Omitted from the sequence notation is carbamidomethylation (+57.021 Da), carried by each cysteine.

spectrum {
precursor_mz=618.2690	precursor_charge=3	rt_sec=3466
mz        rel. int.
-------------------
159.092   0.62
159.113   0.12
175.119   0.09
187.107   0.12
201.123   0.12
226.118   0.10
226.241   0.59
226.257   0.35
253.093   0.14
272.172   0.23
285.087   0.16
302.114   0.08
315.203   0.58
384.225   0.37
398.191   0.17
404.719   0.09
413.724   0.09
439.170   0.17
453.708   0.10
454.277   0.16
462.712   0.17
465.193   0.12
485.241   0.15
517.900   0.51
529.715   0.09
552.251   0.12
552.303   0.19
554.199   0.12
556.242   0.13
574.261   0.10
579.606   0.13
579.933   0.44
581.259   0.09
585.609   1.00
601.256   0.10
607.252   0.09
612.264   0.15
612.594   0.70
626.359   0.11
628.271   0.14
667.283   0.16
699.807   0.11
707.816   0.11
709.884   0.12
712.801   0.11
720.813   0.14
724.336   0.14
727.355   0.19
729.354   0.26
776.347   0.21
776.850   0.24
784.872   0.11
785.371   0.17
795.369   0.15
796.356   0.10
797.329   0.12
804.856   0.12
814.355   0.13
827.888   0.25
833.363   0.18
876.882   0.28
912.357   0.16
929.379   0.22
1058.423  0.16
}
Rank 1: WDHDLFDEANKS(ph)PAK
Assignment confidence: almost certain, 99%
PTMs: phosphorylation on S12; Mass error: +1.2 ppm; Share of listed intensity explained: 60%; Backbone bonds with an ion: 10 of 14; Measured neutral mass: 1851.785 Da; Order not fixed by the main ion series: N10-S12, P13-K15
Ions assigned: 315.203 -> y3 +PAK, 724.336 -> y6 +NKS(ph), 795.369 -> y7 +A, 398.191 -> y7++, 462.712 -> y8++ +E, 707.816 -> y12++, 776.347 -> y13++ +H, 517.900 -> y13+++, 556.242 -> y14+++ +D, 302.114 -> b2 +WD, 439.170 -> b3 +H, 554.199 -> b4 +D, 667.283 -> b5 +L, 814.355 -> b6 +F, 929.379 -> b7 +D, 465.193 -> b7++, 1058.423 -> b8 +E, 529.715 -> b8++, 201.123 -> y2-NH3, 384.225 -> y4-H3PO4, 626.359 -> y6-H3PO4, 413.724 -> y8-H3PO4++, 453.708 -> y8-H2O++, 727.355 -> y13-H3PO4++, 784.872 -> y14-H3PO4++, 720.813 -> b12-H3PO4++, 804.856 -> b14-H3PO4++, 585.609 -> precursor-H3PO4+++, 612.264 -> precursor-H2O+++, 612.594 -> precursor-NH3+++, 253.093 -> internal DH, 159.092 -> immonium W, 776.850 -> y13++ 13C, 785.371 -> y14-H3PO4++ 13C

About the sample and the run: Sample: Arabidopsis thaliana. Sample details: strain: Col-0; genotype: wild type; material: shoot; treatment: abscisic acid (ABA); dose: 50 µM; time: 90 min; extract: phosphopeptide enrichment (HAMMOC). Digested with trypsin. The spectra come from Q Exactive, and fragmentation was by HCD.